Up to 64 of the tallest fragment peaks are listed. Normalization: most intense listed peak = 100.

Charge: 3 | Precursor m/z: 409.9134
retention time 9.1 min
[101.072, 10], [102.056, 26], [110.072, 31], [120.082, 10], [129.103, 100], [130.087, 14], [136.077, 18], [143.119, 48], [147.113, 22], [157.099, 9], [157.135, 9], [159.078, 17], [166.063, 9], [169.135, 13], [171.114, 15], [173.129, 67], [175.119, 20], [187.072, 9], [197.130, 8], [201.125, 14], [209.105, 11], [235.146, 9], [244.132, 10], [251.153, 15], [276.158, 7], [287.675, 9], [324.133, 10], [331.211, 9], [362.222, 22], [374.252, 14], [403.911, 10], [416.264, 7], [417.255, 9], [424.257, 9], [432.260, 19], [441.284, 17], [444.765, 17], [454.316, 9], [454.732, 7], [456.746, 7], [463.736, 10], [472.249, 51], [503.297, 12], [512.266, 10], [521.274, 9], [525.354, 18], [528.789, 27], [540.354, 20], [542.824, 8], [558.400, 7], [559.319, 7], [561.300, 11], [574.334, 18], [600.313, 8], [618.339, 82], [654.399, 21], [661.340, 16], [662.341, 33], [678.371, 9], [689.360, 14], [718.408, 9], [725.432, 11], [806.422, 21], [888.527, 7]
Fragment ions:
m/z 175.119: y1
m/z 374.252: y3
m/z 503.297: y4
m/z 574.334: y5
m/z 287.675: y5++
m/z 454.316: b4
m/z 525.354: b5
m/z 654.399: b6
m/z 725.432: b7
m/z 403.911: p-H2O+++
m/z 102.056: immonium E
Best hit: IRALAEAEKAR
Estimated probability: 90%
Chemical formula: C52H94N18O16
Mass error: +7.2 ppm
Cleavages seen: 6 of 10
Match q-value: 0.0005
From protein: Flotillin, C-terminal domain protein (DEACI_0823, A0A8S0WWC2)
Residues: 329-339
Species: Acididesulfobacillus acetoxydans
Observed mass: 1226.718 Da

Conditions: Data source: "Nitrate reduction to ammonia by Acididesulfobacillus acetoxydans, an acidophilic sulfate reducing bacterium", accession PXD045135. The sample was sourced from Acididesulfobacillus acetoxydans. Conditions of this sample: strain: DSM 29876; material: cells; medium: anoxic basal medium with glycerol and yeast extract; time: mid-exponential phase; treatment: nitrate as electron acceptor (20 mM nitrate). Protein digestion was performed with trypsin. Peptides were fragmented with HCD and the spectra were recorded on Orbitrap Exploris 480.